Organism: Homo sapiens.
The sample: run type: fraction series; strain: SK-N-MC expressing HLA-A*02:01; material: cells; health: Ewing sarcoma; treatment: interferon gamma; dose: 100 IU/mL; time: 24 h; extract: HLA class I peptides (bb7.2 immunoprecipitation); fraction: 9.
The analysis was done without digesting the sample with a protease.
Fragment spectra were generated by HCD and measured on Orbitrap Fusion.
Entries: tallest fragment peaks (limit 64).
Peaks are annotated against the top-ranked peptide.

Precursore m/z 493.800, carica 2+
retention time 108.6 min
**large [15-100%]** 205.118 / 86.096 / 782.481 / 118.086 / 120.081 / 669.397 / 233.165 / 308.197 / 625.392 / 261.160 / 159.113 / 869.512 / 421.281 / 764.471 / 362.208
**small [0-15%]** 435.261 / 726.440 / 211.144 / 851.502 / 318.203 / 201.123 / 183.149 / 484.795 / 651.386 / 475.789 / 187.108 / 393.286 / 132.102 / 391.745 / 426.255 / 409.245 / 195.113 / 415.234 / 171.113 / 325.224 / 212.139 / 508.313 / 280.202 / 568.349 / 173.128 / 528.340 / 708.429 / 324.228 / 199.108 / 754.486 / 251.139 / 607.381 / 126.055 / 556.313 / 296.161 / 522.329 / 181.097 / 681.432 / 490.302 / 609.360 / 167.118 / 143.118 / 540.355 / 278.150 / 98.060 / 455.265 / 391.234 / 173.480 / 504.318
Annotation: 118.086 y1 +V; 205.118 y2 +S; 318.203 y3 +L; 528.340 y5 +PL; 625.392 y6 +P; 726.440 y7 +T; 261.160 b2 +FL; 362.208 b3 +T; 556.313 b5 +PP; 669.397 b6 +L; 782.481 b7 +L; 869.512 b8 +S; 187.108 y2-H2O; 607.381 y6-H2O; 708.429 y7-H2O; 651.386 b6-H2O; 764.471 b7-H2O; 851.502 b8-H2O; 233.165 a2; 754.486 a7; 484.795 prec-H2O++; 167.118 internal PP-CO; 171.113 internal TP-CO; 173.128 internal LS-CO; 181.097 internal TP-H2O; 183.149 internal PL-CO; 195.113 internal PP; 199.108 internal TP; 201.123 internal LS; 211.144 internal PL; 278.150 internal TPP-H2O; 296.161 internal TPP; 308.197 internal PPL; 324.228 internal PLL; 409.245 internal LTPP; 421.281 internal PPLL; 508.313 internal PPLLS; 86.096 immonium L/I; 120.081 immonium F
Match: FLTPPLLSV (prob. 99%)
PTMs: none | Elemental formula: C49H79N9O12 | Calculated mass: 985.5848 Da | Matched intensity: 83% | Bond coverage: 7 of 8 | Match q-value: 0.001 | Source protein: AP-2 complex subunit alpha-1 (AP2A1, O95782)